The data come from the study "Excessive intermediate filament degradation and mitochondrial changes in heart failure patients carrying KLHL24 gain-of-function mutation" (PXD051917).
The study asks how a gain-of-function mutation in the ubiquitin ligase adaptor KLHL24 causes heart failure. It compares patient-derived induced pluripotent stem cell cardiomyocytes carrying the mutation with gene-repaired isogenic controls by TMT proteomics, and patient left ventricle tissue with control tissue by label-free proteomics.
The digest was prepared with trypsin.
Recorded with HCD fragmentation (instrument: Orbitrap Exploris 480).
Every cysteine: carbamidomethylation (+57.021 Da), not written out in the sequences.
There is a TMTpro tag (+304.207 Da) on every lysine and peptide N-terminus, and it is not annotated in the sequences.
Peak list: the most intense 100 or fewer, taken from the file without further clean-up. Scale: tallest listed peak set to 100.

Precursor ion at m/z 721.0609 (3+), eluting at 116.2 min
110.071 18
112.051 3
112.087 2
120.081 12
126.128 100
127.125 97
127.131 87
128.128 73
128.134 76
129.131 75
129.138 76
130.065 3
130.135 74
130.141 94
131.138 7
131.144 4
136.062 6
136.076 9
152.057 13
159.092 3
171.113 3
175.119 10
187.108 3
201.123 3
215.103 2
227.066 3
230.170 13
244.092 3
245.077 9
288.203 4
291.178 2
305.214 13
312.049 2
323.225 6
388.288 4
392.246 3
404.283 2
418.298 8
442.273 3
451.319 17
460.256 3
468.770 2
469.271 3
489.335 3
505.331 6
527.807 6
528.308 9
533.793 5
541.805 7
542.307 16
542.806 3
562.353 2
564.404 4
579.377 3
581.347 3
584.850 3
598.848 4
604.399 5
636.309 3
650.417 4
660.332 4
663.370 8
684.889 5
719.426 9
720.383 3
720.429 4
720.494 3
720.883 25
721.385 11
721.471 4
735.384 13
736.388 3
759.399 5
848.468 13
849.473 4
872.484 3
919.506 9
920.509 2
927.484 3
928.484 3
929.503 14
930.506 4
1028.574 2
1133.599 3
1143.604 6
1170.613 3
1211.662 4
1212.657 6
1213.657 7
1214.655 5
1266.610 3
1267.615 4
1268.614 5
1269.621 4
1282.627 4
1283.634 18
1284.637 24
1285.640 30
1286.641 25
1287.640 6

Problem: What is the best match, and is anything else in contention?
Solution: {"LSVDEAVDVGLVNEELR": "firm"}

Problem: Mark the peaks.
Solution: [(112.087, "immonium R-NH3"), (126.128, "tag reporter"), (127.125, "tag reporter"), (127.131, "tag reporter"), (128.128, "tag reporter"), (128.134, "tag reporter"), (129.131, "tag reporter"), (129.138, "tag reporter"), (130.135, "tag reporter"), (130.141, "tag reporter"), (131.138, "tag reporter"), (131.144, "tag reporter"), (175.119, "y(1)"), (288.203, "y(2)"), (305.214, "cleaved tag"), (418.298, "b(1)"), (505.331, "b(2)"), (604.399, "b(3)"), (660.332, "y(5)"), (719.426, "b(4)"), (720.429, "b(4) isotope"), (759.399, "y(6)"), (848.468, "b(5)"), (849.473, "b(5) isotope"), (872.484, "y(7)"), (919.506, "b(6)"), (920.509, "b(6) isotope"), (929.503, "y(8)"), (930.506, "y(8) isotope"), (1028.574, "y(9)"), (1133.599, "b(8)"), (1143.604, "y(10)")]